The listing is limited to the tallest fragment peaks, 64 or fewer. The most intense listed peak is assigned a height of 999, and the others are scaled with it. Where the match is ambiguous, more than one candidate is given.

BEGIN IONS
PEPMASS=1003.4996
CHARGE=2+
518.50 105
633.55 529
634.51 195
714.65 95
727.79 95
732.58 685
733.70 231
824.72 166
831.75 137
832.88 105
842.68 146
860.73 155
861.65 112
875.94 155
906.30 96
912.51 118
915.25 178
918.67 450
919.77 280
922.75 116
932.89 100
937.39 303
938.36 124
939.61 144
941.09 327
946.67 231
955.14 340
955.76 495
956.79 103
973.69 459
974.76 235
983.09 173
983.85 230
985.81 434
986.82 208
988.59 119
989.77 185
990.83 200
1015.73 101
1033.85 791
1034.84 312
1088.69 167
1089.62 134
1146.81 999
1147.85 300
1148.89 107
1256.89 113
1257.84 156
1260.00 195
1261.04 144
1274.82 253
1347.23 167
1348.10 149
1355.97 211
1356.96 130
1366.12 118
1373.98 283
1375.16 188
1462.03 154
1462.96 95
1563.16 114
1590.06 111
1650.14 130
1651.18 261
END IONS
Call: GAEVSTDSLLDSVVDTELR, 99%
Mods: none
Formula: C83H140N22O35
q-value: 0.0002
Neutral mass: 2004.985 Da
Residues the ladder does not order: G1-V4, S5-T6, D7-S8, E17-R19
Interpreted peaks:
518.50  y4
633.55  y5
634.51  y5 iso1
732.58  y6
733.70  y6 iso1
831.75  y7
860.73  b9
918.67  y8
919.77  y8 iso1
955.76  b10-H2O
956.79  b10-H2O iso1
973.69  b10
974.76  b10 iso1
1015.73  y9-H2O
1033.85  y9
1034.84  y9 iso1
1088.69  b11
1089.62  b11 iso1
1146.81  y10
1147.85  y10 iso1
1256.89  b13-H2O
1260.00  y11
1261.04  y11 iso1
1274.82  b13
1373.98  b14
1375.16  b14 iso1
1462.03  y13
1462.96  y13 iso1
1590.06  b16
1650.14  y15

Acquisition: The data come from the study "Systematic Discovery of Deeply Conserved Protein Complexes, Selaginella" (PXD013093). Sample source (organism): Selaginella moellendorffii. Conditions of this sample: run type: fraction series; material: green tissue; extract: native protein extract, size exclusion chromatography; fraction: SEC fraction 03. The enzyme used for digestion was trypsin. Instrument | Orbitrap Fusion Lumos. Fragment masses are of low resolution, good to about 0.5 m/z.